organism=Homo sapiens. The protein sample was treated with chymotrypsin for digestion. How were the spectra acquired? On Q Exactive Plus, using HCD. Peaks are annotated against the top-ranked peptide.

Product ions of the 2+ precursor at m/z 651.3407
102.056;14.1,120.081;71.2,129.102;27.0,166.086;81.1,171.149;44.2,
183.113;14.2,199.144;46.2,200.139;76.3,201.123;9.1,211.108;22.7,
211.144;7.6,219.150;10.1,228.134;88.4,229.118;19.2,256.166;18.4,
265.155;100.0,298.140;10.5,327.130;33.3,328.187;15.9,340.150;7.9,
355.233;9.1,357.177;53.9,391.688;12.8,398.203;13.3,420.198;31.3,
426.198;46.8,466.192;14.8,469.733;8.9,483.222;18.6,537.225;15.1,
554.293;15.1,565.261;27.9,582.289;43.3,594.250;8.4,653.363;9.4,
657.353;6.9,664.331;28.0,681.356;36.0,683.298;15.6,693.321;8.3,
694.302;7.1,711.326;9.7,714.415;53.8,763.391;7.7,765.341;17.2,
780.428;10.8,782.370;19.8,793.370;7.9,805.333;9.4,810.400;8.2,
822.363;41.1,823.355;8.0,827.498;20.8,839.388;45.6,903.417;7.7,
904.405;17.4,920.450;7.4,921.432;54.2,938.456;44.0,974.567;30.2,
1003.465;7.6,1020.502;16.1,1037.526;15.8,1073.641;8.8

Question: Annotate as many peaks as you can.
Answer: 166.086 y(1) +F; 265.155 y(2) +V; 228.134 b(2) +NL; 357.177 b(3) +E; 683.298 b(6) +PDN; 782.370 b(7) +V; 839.388 b(8) +G; 938.456 b(9) +V; 1037.526 b(10) +V; 211.108 b(2)-NH3; 340.150 b(3)-NH3; 765.341 b(7)-NH3; 822.363 b(8)-NH3; 920.450 b(9)-H2O; 921.432 b(9)-NH3; 1020.502 b(10)-NH3; 200.139 a(2); 171.149 internal VV-CO; 199.144 internal VV; 256.166 internal VGV; 327.130 internal PDN; 355.233 internal VGVV; 426.198 internal PDNV; 483.222 internal PDNVG; 582.289 internal PDNVGV; 102.056 imm(E); 120.081 imm(F)

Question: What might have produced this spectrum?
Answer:
1) NLEPDNVGVVVF (very strong)

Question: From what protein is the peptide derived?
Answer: ATP synthase F(1) complex subunit alpha, mitochondrial (ATP5F1A, P25705), residues 108 to 119.

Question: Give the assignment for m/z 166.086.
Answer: It is y(1) at m/z 166.086: the last residue (F), charge 1+.